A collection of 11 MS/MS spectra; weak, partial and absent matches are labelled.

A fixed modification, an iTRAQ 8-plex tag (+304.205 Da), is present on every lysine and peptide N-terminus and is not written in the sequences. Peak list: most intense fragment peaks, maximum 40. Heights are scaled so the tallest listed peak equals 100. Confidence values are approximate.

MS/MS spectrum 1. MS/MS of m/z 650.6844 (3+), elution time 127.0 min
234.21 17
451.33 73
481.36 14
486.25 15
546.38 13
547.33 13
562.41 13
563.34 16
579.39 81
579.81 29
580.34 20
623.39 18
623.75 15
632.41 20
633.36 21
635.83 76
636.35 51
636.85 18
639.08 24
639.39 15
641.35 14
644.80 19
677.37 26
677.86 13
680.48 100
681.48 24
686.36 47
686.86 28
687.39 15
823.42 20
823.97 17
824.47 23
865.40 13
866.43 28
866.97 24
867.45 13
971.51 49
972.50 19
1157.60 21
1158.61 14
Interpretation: DQYLM[+15.9949]WLTQK
Confidence: near certain, 99%
Calculated mass: 1949.0542 Da | Matched intensity: 56% | Bonds covered: 6 of 9 | Protein: Phosphatidylinositol 3-kinase regulatory subunit alpha (Pik3r1, P26450)
Fragment ions:
234.21 17 n/a
451.33 73 y1
481.36 14 y5-H2O^2+
486.25 15 b5^2+
546.38 13 n/a
547.33 13 n/a
562.41 13 y2-NH3
563.34 16 n/a
579.39 81 y2
579.81 29 n/a
580.34 20 n/a
623.39 18 n/a
623.75 15 n/a
632.41 20 n/a
633.36 21 n/a
635.83 76 b7^2+
636.35 51 n/a
636.85 18 n/a
639.08 24 n/a
639.39 15 n/a
641.35 14 n/a
644.80 19 parent-H2O^3+
677.37 26 b8-H2O^2+
677.86 13 n/a
680.48 100 y3
681.48 24 y3 isotope
686.36 47 b8^2+
686.86 28 n/a
687.39 15 n/a
823.42 20 n/a
823.97 17 n/a
824.47 23 b4
865.40 13 n/a
866.43 28 n/a
866.97 24 n/a
867.45 13 n/a
971.51 49 b5
972.50 19 b5 isotope
1157.60 21 b6
1158.61 14 b6 isotope

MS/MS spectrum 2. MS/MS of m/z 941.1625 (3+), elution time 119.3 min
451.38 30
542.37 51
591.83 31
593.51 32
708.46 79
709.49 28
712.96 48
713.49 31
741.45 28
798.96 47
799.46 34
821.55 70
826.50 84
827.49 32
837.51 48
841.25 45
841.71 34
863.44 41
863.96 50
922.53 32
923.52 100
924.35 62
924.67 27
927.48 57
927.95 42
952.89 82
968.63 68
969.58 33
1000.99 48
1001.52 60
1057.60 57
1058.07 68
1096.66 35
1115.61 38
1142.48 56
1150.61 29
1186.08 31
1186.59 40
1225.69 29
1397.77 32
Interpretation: LGEHNIDVLEGGEQFIDAEK
Confidence: likely, 80%
Also possible: LGEHNINVLEGNEQFVDSAK [long shot, 10%]
More than one sequence is compatible with the scan.
Fragment ions under the best match:
451.38 30 y1
542.37 51 b7^2+
591.83 31 b8^2+
593.51 32 n/a
708.46 79 n/a
709.49 28 n/a
712.96 48 b10^2+
713.49 31 n/a
741.45 28 b4 or b11^2+
798.96 47 n/a
799.46 34 n/a
821.55 70 n/a
826.50 84 n/a
827.49 32 n/a
837.51 48 n/a
841.25 45 n/a
841.71 34 n/a
863.44 41 n/a
863.96 50 n/a
922.53 32 n/a
923.52 100 n/a
924.35 62 n/a
924.67 27 n/a
927.48 57 y14^2+
927.95 42 n/a
952.89 82 n/a
968.63 68 b6
969.58 33 b6 isotope
1000.99 48 n/a
1001.52 60 n/a
1057.60 57 n/a
1058.07 68 n/a
1096.66 35 n/a
1115.61 38 n/a
1142.48 56 n/a
1150.61 29 n/a
1186.08 31 n/a
1186.59 40 b19^2+
1225.69 29 n/a
1397.77 32 y10

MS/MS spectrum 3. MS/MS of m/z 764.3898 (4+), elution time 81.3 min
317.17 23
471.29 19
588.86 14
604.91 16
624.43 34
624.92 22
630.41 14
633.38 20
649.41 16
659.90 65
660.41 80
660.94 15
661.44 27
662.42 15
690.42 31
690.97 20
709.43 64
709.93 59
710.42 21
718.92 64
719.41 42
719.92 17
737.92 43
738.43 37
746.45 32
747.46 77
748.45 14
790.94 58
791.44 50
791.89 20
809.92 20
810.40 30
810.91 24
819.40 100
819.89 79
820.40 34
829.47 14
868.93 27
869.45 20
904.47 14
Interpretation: AGNTVPFGAGAAVGGSGGGGGGGSEDVKR
Confidence: very likely, 90%
Calculated mass: 3053.5740 Da | Matched intensity: 37% | Bonds covered: 9 of 28 | Protein: Insulin receptor substrate 1 (Irs1, P35569)
Fragment ions:
317.17 23 n/a
471.29 19 n/a
588.86 14 n/a
604.91 16 y9^2+
624.43 34 n/a
624.92 22 n/a
630.41 14 b4-H2O
633.38 20 y10^2+
649.41 16 n/a
659.90 65 n/a
660.41 80 n/a
660.94 15 n/a
661.44 27 n/a
662.42 15 n/a
690.42 31 y12^2+
690.97 20 n/a
709.43 64 n/a
709.93 59 n/a
710.42 21 n/a
718.92 64 y13^2+
719.41 42 n/a
719.92 17 n/a
737.92 43 b14^2+ or y23^3+
738.43 37 n/a
746.45 32 n/a
747.46 77 b5
748.45 14 b5 isotope
790.94 58 y15^2+
791.44 50 n/a
791.89 20 n/a
809.92 20 b16^2+
810.40 30 n/a
810.91 24 n/a
819.40 100 y16^2+
819.89 79 n/a
820.40 34 n/a
829.47 14 b17-H2O^2+
868.93 27 y17^2+
869.45 20 n/a
904.47 14 y18^2+

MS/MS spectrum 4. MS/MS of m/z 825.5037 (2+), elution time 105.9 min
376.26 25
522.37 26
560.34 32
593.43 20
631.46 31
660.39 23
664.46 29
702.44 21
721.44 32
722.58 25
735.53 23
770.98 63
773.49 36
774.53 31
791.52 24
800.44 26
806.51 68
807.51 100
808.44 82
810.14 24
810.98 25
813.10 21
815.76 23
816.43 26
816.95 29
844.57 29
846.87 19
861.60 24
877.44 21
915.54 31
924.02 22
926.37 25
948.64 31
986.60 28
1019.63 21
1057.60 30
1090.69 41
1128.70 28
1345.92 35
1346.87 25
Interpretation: AAIAAAAAAAAAK
Confidence: near certain, 99%
Calculated mass: 1649.0086 Da | Matched intensity: 47% | Bonds covered: 10 of 12 | Protein: Large ribosomal subunit protein eL14 (Rpl14, Q9CR57)
Fragment ions:
376.26 25 b1
522.37 26 y2
560.34 32 b3
593.43 20 y3
631.46 31 b4
660.39 23 n/a
664.46 29 y4
702.44 21 b5
721.44 32 n/a
722.58 25 n/a
735.53 23 y5
770.98 63 n/a
773.49 36 b6
774.53 31 n/a
791.52 24 n/a
800.44 26 n/a
806.51 68 y6
807.51 100 n/a
808.44 82 n/a
810.14 24 n/a
810.98 25 n/a
813.10 21 n/a
815.76 23 n/a
816.43 26 parent-H2O^2+
816.95 29 n/a
844.57 29 b7
846.87 19 n/a
861.60 24 n/a
877.44 21 y7
915.54 31 b8
924.02 22 n/a
926.37 25 n/a
948.64 31 y8
986.60 28 b9
1019.63 21 y9
1057.60 30 b10
1090.69 41 y10
1128.70 28 b11
1345.92 35 n/a
1346.87 25 n/a

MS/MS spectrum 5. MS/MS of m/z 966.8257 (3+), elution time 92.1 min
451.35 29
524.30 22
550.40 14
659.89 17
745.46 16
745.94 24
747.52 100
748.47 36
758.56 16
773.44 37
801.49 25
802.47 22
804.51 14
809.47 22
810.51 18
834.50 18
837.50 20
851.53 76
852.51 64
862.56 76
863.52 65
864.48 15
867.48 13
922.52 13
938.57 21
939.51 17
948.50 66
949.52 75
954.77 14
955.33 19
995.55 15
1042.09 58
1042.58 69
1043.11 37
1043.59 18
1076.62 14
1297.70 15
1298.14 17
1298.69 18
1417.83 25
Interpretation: AGNTVPFGAGAAVGGSGGGGGGGSEDVK
Confidence: very likely, 90%
Calculated mass: 2897.4729 Da | Matched intensity: 21% | Bonds covered: 7 of 27 | Protein: Insulin receptor substrate 1 (Irs1, P35569)
Fragment ions:
451.35 29 y1
524.30 22 n/a
550.40 14 y2
659.89 17 n/a
745.46 16 n/a
745.94 24 n/a
747.52 100 b5
748.47 36 b5 isotope
758.56 16 n/a
773.44 37 n/a
801.49 25 n/a
802.47 22 n/a
804.51 14 n/a
809.47 22 n/a
810.51 18 n/a
834.50 18 n/a
837.50 20 n/a
851.53 76 n/a
852.51 64 n/a
862.56 76 n/a
863.52 65 n/a
864.48 15 n/a
867.48 13 n/a
922.52 13 n/a
938.57 21 y6
939.51 17 n/a
948.50 66 n/a
949.52 75 n/a
954.77 14 y21^2+
955.33 19 n/a
995.55 15 y7
1042.09 58 n/a
1042.58 69 n/a
1043.11 37 n/a
1043.59 18 n/a
1076.62 14 y23^2+
1297.70 15 n/a
1298.14 17 n/a
1298.69 18 n/a
1417.83 25 b13

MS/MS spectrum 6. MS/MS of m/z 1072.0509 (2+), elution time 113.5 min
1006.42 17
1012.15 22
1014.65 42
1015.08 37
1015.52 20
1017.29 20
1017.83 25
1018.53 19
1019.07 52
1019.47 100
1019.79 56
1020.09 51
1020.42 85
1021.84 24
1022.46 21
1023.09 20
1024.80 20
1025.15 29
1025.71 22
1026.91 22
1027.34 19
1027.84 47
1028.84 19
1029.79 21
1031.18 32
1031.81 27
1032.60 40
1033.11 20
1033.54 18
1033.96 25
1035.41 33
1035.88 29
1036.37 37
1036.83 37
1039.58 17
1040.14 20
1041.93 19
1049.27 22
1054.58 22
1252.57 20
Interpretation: SISISVAGGGGGFGAAGGFGGR
Confidence: toss-up, 60%
Fragment ions:
1006.42 17 n/a
1012.15 22 n/a
1014.65 42 n/a
1015.08 37 n/a
1015.52 20 n/a
1017.29 20 n/a
1017.83 25 n/a
1018.53 19 n/a
1019.07 52 n/a
1019.47 100 n/a
1019.79 56 b8
1020.09 51 n/a
1020.42 85 n/a
1021.84 24 n/a
1022.46 21 n/a
1023.09 20 n/a
1024.80 20 n/a
1025.15 29 n/a
1025.71 22 n/a
1026.91 22 n/a
1027.34 19 n/a
1027.84 47 n/a
1028.84 19 n/a
1029.79 21 n/a
1031.18 32 n/a
1031.81 27 n/a
1032.60 40 n/a
1033.11 20 n/a
1033.54 18 n/a
1033.96 25 n/a
1035.41 33 n/a
1035.88 29 n/a
1036.37 37 n/a
1036.83 37 n/a
1039.58 17 n/a
1040.14 20 n/a
1041.93 19 n/a
1049.27 22 n/a
1054.58 22 n/a
1252.57 20 y16

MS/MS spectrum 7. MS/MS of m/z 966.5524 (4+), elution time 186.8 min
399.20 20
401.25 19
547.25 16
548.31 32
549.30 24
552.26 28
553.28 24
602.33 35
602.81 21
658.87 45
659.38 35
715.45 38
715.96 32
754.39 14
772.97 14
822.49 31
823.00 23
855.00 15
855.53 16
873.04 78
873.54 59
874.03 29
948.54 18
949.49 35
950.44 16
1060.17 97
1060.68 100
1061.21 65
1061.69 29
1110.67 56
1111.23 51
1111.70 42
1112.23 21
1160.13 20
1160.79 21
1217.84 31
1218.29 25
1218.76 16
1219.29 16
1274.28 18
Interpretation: SENVQDLLLLDVTPLSLGIETAGGVM[+15.9949]TVLIK
Confidence: toss-up, 60%
Fragment ions:
399.20 20 n/a
401.25 19 n/a
547.25 16 y2-NH3
548.31 32 n/a
549.30 24 n/a
552.26 28 n/a
553.28 24 n/a
602.33 35 n/a
602.81 21 n/a
658.87 45 n/a
659.38 35 y3-H2O
715.45 38 n/a
715.96 32 n/a
754.39 14 n/a
772.97 14 b11^2+
822.49 31 n/a
823.00 23 n/a
855.00 15 y14^2+
855.53 16 n/a
873.04 78 n/a
873.54 59 n/a
874.03 29 n/a
948.54 18 n/a
949.49 35 n/a
950.44 16 n/a
1060.17 97 y18^2+
1060.68 100 n/a
1061.21 65 n/a
1061.69 29 n/a
1110.67 56 y19^2+
1111.23 51 n/a
1111.70 42 n/a
1112.23 21 n/a
1160.13 20 y20^2+
1160.79 21 n/a
1217.84 31 y21^2+
1218.29 25 n/a
1218.76 16 n/a
1219.29 16 n/a
1274.28 18 y22^2+

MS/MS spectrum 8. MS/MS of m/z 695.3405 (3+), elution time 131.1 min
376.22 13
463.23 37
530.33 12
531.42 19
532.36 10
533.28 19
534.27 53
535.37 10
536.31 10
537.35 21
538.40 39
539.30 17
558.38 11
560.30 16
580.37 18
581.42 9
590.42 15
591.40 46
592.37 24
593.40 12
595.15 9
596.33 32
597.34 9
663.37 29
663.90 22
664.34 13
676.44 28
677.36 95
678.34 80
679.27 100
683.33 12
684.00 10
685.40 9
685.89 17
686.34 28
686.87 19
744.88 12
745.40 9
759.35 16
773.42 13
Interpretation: LISWYDNEYGYSNR
Confidence: very likely, 90%
Calculated mass: 2082.9954 Da | Matched intensity: 15% | Bonds covered: 5 of 13
Fragment ions:
376.22 13 y3
463.23 37 n/a
530.33 12 n/a
531.42 19 b2
532.36 10 n/a
533.28 19 n/a
534.27 53 n/a
535.37 10 n/a
536.31 10 n/a
537.35 21 n/a
538.40 39 n/a
539.30 17 n/a
558.38 11 n/a
560.30 16 n/a
580.37 18 n/a
581.42 9 n/a
590.42 15 n/a
591.40 46 n/a
592.37 24 n/a
593.40 12 n/a
595.15 9 n/a
596.33 32 y5
597.34 9 y5 isotope
663.37 29 b8^2+
663.90 22 n/a
664.34 13 n/a
676.44 28 n/a
677.36 95 n/a
678.34 80 n/a
679.27 100 n/a
683.33 12 n/a
684.00 10 n/a
685.40 9 n/a
685.89 17 n/a
686.34 28 n/a
686.87 19 n/a
744.88 12 b9^2+
745.40 9 n/a
759.35 16 y6
773.42 13 b10^2+

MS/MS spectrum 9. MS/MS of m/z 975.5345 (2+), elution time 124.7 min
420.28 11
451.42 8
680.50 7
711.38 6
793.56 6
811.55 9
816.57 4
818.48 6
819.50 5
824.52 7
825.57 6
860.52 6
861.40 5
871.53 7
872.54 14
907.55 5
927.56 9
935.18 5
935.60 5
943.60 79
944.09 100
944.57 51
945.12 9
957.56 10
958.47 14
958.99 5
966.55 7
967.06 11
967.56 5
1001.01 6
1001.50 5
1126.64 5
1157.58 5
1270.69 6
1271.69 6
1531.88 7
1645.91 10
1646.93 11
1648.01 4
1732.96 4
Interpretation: DQYLM[+15.9949]WLTQK
Confidence: very likely, 90%
Calculated mass: 1949.0542 Da | Matched intensity: 30% | Bonds covered: 6 of 9 | Protein: Phosphatidylinositol 3-kinase regulatory subunit alpha (Pik3r1, P26450)
Fragment ions:
420.28 11 b1
451.42 8 y1
680.50 7 y3
711.38 6 b3
793.56 6 y4
811.55 9 n/a
816.57 4 n/a
818.48 6 n/a
819.50 5 n/a
824.52 7 b4
825.57 6 n/a
860.52 6 n/a
861.40 5 n/a
871.53 7 n/a
872.54 14 n/a
907.55 5 n/a
927.56 9 n/a
935.18 5 n/a
935.60 5 n/a
943.60 79 a5
944.09 100 n/a
944.57 51 n/a
945.12 9 n/a
957.56 10 n/a
958.47 14 n/a
958.99 5 n/a
966.55 7 parent-H2O^2+
967.06 11 n/a
967.56 5 n/a
1001.01 6 n/a
1001.50 5 n/a
1126.64 5 y6
1157.58 5 b6
1270.69 6 b7
1271.69 6 n/a
1531.88 7 n/a
1645.91 10 n/a
1646.93 11 n/a
1648.01 4 n/a
1732.96 4 n/a

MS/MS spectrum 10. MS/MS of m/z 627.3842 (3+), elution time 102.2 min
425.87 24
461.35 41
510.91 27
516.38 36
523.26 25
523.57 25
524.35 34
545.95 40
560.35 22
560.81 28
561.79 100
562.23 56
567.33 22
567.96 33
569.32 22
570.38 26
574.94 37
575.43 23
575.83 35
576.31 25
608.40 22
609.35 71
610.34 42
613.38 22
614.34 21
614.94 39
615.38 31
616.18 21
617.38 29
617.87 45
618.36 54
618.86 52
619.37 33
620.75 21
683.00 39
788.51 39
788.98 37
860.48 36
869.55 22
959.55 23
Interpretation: KLAVNMVPFPR
Confidence: likely, 80%
Fragment ions:
425.87 24 b2^2+
461.35 41 b3^2+
510.91 27 b4^2+
516.38 36 y4
523.26 25 n/a
523.57 25 n/a
524.35 34 n/a
545.95 40 n/a
560.35 22 n/a
560.81 28 n/a
561.79 100 n/a
562.23 56 n/a
567.33 22 n/a
567.96 33 b5^2+
569.32 22 n/a
570.38 26 n/a
574.94 37 n/a
575.43 23 n/a
575.83 35 n/a
576.31 25 n/a
608.40 22 n/a
609.35 71 n/a
610.34 42 n/a
613.38 22 n/a
614.34 21 n/a
614.94 39 n/a
615.38 31 y5
616.18 21 n/a
617.38 29 n/a
617.87 45 n/a
618.36 54 n/a
618.86 52 n/a
619.37 33 n/a
620.75 21 n/a
683.00 39 b7^2+
788.51 39 n/a
788.98 37 n/a
860.48 36 y7
869.55 22 n/a
959.55 23 y8

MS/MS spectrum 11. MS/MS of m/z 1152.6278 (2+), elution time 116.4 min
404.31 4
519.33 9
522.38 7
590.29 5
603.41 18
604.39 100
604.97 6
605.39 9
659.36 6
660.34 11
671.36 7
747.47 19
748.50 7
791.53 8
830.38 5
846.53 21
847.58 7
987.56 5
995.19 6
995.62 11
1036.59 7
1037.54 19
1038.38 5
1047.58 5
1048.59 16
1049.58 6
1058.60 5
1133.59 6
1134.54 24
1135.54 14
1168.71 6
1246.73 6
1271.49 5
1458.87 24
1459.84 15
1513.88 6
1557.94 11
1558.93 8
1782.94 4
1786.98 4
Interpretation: VDIDVPDVNIEGPDAK
Confidence: very likely, 95%
Calculated mass: 2303.2470 Da | Matched intensity: 56% | Bonds covered: 7 of 15 | Protein: AHNAK nucleoprotein (Ahnak, E9Q616)
Fragment ions:
404.31 4 b1
519.33 9 b2
522.38 7 y2
590.29 5 n/a
603.41 18 n/a
604.39 100 a3
604.97 6 n/a
605.39 9 n/a
659.36 6 n/a
660.34 11 n/a
671.36 7 n/a
747.47 19 b4
748.50 7 b4 isotope
791.53 8 y5
830.38 5 n/a
846.53 21 b5
847.58 7 b5 isotope
987.56 5 n/a
995.19 6 n/a
995.62 11 n/a
1036.59 7 n/a
1037.54 19 n/a
1038.38 5 n/a
1047.58 5 n/a
1048.59 16 n/a
1049.58 6 n/a
1058.60 5 b7
1133.59 6 n/a
1134.54 24 n/a
1135.54 14 n/a
1168.71 6 n/a
1246.73 6 y9
1271.49 5 n/a
1458.87 24 y11
1459.84 15 y11 isotope
1513.88 6 b11
1557.94 11 y12
1558.93 8 y12 isotope
1782.94 4 b14
1786.98 4 n/a

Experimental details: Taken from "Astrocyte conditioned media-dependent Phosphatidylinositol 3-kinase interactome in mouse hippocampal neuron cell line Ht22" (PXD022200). Species of origin: Mus musculus. The study asks which proteins bind neuronal PI3K in response to astrocyte-secreted signals. Peptides were generated by digestion with trypsin. For these measurements the instrument was Orbitrap Fusion and fragmentation was done by CID. The fragment scans are low resolution (about ±0.5 m/z).